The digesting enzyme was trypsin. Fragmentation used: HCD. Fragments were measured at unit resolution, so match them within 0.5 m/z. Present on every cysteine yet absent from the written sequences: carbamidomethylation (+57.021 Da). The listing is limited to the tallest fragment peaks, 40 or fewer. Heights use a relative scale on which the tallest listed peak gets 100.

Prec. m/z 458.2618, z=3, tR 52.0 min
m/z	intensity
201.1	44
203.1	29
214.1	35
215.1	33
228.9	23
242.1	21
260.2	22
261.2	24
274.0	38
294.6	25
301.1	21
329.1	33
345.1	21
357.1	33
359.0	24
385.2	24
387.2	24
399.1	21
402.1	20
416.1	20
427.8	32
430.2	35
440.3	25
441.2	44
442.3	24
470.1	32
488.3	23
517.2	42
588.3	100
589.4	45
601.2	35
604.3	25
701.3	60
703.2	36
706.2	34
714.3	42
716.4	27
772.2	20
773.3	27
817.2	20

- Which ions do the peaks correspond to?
  260.2,y2 +LK
517.2,y4 +EQ
588.3,y5 +A
294.6,y5²⁺
701.3,y6 +L
387.2,y7²⁺ +A
601.2,b6
301.1,b6²⁺
242.1,y2-H2O
399.1,b4-H2O
274.0,a3
589.4,y5 M+1

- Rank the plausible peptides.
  {"TLSDALALAEQLK": "99%"}

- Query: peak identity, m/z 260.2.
  m/z 260.2 = y2; the last 2 residues (LK), charge 1+.

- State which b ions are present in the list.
  b6.

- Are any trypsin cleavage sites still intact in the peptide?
  Zero.